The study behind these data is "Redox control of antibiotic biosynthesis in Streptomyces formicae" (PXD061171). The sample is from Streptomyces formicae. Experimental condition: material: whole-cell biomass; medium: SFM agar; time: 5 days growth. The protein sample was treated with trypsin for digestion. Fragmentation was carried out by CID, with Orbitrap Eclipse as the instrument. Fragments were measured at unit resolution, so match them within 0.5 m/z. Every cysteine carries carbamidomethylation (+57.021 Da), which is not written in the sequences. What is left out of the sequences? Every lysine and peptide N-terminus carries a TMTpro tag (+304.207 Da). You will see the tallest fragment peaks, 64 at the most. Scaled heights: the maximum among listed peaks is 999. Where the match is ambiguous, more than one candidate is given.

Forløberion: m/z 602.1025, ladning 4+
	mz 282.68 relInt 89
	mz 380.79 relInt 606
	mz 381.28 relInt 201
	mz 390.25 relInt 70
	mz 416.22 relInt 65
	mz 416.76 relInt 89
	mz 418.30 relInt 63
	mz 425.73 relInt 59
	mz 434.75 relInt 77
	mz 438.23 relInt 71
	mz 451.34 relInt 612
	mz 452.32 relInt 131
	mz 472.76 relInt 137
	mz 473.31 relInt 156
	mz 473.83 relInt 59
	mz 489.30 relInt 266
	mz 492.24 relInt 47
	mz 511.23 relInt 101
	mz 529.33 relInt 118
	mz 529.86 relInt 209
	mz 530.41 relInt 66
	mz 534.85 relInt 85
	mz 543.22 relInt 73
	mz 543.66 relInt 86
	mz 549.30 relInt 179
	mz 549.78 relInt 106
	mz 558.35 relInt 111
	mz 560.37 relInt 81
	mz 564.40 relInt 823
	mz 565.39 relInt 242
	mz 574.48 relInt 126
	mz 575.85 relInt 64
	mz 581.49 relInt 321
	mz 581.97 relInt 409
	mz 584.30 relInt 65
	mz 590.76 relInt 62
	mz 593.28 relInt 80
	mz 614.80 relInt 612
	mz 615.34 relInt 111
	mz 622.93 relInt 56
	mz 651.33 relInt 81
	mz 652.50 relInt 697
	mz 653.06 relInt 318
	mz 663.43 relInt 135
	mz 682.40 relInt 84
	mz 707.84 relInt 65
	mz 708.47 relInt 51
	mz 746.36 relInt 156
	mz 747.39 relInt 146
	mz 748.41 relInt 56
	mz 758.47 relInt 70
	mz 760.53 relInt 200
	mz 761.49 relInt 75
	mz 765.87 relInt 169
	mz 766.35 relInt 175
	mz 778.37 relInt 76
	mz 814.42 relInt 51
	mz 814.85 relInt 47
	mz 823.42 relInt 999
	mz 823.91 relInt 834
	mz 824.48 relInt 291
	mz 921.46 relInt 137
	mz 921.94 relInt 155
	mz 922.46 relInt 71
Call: LYTWDDKDPVLK - high
Mods: only the fixed ones; Theoretical neutral mass: 2404.3824 Da; Protein match: UPF0182 protein KY5_5326 (KY5_5326, A0A291QFT9); Residues: 654-665; Taxon: Streptomyces formicae; Order taken from the database: W4-D6
Assignments: {"380.79": "y_4 2+", "390.25": "a_1", "418.30": "b_1", "451.34": "y_1", "452.32": "y_1 isotope", "549.78": "b_6 2+", "564.40": "y_2", "565.39": "y_2 isotope", "581.49": "b_2", "663.43": "y_3", "682.40": "b_3", "760.53": "y_4", "761.49": "y_4 isotope", "766.35": "b_7 2+", "823.42": "b_8 2+", "921.94": "b_10 2+"}